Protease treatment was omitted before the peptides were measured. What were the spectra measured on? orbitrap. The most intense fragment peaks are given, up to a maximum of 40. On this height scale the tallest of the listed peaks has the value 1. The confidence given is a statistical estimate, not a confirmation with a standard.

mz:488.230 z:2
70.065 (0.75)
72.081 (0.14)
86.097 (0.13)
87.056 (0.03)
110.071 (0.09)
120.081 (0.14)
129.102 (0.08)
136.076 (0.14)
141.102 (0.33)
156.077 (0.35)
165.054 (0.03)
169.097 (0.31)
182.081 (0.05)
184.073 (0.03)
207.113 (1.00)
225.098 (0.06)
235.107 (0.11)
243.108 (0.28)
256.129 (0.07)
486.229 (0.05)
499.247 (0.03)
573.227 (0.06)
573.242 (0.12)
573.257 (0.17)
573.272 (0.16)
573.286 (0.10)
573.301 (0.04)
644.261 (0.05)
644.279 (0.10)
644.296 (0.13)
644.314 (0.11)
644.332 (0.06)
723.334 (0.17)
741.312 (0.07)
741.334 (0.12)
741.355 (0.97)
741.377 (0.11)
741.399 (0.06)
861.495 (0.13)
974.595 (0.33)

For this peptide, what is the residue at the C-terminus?
Residue: histidine (H).

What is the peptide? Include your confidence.
SFPASSGVSH
Conf.: secure
Alternatives: nothing close

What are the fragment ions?
70.065: Imm-P
72.081: Imm-V
110.071: Imm-H
120.081: Imm-F
141.102: internal-PA-CO
156.077: y1
169.097: internal-PA
207.113: a2
225.098: y2-H2O
235.107: b2
243.108: y2
256.129: internal-PAS
486.229: y5
499.247: internal-PASSGV
573.257: y6
644.296: y7
723.334: y8-H2O
741.355: y8

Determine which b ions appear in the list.
b2.